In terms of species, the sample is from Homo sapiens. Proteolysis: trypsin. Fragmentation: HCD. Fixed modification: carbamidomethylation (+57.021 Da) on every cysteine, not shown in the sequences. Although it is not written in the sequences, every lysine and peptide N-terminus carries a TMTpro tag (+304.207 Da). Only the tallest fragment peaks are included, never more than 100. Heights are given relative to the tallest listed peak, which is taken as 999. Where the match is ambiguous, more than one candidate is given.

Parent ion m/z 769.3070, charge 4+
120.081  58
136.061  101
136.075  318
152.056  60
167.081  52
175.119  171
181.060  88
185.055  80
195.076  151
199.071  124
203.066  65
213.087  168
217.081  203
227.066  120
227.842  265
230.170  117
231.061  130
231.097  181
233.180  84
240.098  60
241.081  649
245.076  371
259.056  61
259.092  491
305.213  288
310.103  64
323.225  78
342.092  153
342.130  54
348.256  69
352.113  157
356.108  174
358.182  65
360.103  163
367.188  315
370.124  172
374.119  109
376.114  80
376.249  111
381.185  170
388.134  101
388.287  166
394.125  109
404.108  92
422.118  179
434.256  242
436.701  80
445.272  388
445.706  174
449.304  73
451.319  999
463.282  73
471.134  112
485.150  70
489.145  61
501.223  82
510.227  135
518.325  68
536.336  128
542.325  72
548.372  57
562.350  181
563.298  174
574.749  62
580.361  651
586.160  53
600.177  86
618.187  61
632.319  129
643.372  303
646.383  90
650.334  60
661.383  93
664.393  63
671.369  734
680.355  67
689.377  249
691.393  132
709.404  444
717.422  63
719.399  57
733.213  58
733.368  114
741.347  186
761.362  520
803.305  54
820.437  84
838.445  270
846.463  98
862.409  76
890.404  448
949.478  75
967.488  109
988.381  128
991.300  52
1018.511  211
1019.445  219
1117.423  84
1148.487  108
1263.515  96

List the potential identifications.
* EES(ph)EEEEDEDDEEEEEEEK [0.99]

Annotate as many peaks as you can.
| m/z | ion |
|---|---|
| 451.319 | y1 |
| 580.361 | y2 |
| 709.404 | y3 |
| 838.445 | y4 |
| 967.488 | y5 |
| 434.256 | b1 |
| 563.298 | b2 |
| 988.381 | b5 |
| 1117.423 | b6 |
| 562.350 | y2-H2O |
| 691.393 | y3-H2O |
| 820.437 | y4-H2O |
| 949.478 | y5-H2O |
| 632.319 | b3-H3PO4 |
| 761.362 | b4-H3PO4 |
| 890.404 | b5-H3PO4 |
| 1019.445 | b6-H3PO4 |
| 1148.487 | b7-H3PO4 |
| 1263.515 | b8-H3PO4 |
| 342.092 | int(DED-H2O) |
| 356.108 | int(EED-H2O) |
| 360.103 | int(DED) |
| 370.124 | int(EEE-H2O) |
| 374.119 | int(EED) |
| 388.134 | int(EEE) |
| 489.145 | int(EDED) |
| 305.213 | whole tag |

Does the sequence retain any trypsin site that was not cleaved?
Missed cleavages: none.